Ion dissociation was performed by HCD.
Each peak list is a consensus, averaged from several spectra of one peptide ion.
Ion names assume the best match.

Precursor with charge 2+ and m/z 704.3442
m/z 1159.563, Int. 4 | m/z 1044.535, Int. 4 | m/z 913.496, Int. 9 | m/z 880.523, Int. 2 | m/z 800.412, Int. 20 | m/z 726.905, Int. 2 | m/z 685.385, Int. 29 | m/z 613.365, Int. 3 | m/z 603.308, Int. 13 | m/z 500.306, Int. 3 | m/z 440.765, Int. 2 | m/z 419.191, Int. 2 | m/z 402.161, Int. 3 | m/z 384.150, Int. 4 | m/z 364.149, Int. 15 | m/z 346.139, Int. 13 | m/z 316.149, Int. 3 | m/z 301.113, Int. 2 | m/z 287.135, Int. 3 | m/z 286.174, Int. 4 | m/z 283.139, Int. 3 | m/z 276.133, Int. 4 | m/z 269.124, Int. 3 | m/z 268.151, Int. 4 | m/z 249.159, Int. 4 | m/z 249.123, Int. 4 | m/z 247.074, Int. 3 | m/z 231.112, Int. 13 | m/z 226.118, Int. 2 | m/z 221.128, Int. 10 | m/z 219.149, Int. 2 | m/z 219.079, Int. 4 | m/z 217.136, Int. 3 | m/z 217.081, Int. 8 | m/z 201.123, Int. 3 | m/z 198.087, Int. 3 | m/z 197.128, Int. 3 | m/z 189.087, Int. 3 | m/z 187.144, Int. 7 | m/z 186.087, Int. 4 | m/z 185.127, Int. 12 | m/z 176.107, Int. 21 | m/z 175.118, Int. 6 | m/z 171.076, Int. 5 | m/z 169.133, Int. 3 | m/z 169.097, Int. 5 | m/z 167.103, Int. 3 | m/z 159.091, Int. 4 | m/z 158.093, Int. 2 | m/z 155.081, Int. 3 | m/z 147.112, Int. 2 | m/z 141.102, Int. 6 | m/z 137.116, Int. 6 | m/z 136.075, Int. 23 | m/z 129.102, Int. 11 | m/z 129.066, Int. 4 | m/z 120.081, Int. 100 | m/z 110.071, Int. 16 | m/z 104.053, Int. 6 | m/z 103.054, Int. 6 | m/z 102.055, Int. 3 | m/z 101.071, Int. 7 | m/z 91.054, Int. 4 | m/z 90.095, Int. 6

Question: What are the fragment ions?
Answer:
185.127 → y1
286.174 → y2
500.306 → y4
685.385 → y6
800.412 → y7
913.496 → y8
1044.535 → y9
1159.563 → y10
249.123 → b2
364.149 → b3
231.112 → b2-H2O
346.139 → b3-H2O
221.128 → a2
158.093 → int. GQ-CO
186.087 → int. GQ
189.087 → int. TD-CO
217.081 → int. TD
219.079 → int. DM-CO
247.074 → int. DM
269.124 → int. GQT-H2O
287.135 → int. GQT
301.113 → int. DGQ
402.161 → int. DGQT
101.071 → Imm-Q
104.053 → Imm-M
120.081 → Imm-F

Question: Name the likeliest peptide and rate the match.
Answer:
  FTDMIDGQTITR(+10.01)	near certain, 99%

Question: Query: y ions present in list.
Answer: y1, y2, y4, y6, y7, y8, y9 and y10.